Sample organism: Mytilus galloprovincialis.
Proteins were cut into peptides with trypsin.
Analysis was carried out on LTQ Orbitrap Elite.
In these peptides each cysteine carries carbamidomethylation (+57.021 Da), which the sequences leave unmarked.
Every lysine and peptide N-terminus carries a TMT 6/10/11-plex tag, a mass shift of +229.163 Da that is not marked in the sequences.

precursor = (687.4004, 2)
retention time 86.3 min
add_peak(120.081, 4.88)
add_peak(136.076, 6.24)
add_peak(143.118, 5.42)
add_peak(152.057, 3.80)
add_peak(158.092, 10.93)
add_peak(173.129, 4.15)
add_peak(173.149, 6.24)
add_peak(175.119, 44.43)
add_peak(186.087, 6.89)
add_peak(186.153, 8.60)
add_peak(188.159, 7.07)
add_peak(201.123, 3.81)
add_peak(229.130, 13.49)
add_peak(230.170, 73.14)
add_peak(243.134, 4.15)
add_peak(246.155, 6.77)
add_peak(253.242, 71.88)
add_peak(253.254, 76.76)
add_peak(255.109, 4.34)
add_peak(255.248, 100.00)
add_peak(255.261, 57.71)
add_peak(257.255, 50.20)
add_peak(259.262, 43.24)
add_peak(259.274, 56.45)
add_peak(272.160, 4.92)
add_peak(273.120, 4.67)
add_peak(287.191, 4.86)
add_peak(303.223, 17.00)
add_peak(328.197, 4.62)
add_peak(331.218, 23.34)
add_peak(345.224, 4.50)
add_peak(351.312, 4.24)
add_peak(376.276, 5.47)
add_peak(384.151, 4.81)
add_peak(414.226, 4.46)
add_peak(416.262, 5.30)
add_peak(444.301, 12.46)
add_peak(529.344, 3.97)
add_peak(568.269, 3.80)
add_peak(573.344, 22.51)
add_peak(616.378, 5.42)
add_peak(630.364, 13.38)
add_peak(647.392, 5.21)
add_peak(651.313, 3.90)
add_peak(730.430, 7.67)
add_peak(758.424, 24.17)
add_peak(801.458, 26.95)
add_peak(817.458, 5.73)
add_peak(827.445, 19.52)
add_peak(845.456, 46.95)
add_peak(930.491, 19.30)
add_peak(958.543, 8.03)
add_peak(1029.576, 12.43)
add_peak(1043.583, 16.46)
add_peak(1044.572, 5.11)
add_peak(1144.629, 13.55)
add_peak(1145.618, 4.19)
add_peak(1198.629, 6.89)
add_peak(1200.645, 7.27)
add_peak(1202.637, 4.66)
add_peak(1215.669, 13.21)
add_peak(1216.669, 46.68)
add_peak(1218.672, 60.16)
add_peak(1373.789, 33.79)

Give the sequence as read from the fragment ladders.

Given a precursor m/z of 687.4004 and a charge of 2+, the neutral mass equals 1372.786 Da.

y ladder from the C-terminus, baseline water + proton = 19.018:
y1 175.119: +156.101 = R
y2 246.155: +71.036 = A
y3 345.224: +99.069 = V
y4 416.262: +71.038 = A
y5 529.344: +113.082 = L/I
y6 616.378: +87.034 = S
y8 801.458: +185.080 = perhaps A + N, or G + Q (order unknown)
y9 930.491: +129.033 = E
y10 1043.583: +113.092 = L/I
Gap from the last y ion to MH+: 330.21 = T with the terminal +229.16

From a start of one proton (1.007), the b ions read from the N-terminal end:
b1 331.218: +330.211 = T with the terminal +229.16
b2 444.301: +113.083 = L/I
b3 573.344: +129.043 = E
b4 630.364: +57.020 = G
b5 758.424: +128.060 = Q
b6 845.456: +87.032 = S
b7 958.543: +113.087 = L/I
b8 1029.576: +71.033 = A
From the final b ion to the whole peptide (MH+ minus water): 326.21 = unidentified residues

Peptide match TLEGQSIAVAR; calc. mass 1372.788 Da. The ladders do not distinguish L from I.

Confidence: 0.99
Annotation: 158.092: y1-NH3, 175.119: y1, 229.130: y2-NH3, 230.170: intact tag, 246.155: y2, 255.109: int. GQS-H2O, 272.160: int. SIA, 273.120: int. GQS, 303.223: a1, 328.197: y3-NH3, 331.218: b1, 345.224: y3, 416.262: y4, 444.301: b2, 529.344: y5, 573.344: b3, 616.378: y6, 630.364: b4, 730.430: a5, 758.424: b5, 801.458: y8, 817.458: a6, 827.445: b6-H2O, 845.456: b6, 930.491: y9, 958.543: b7, 1029.576: b8, 1043.583: y10, 1373.789: precursor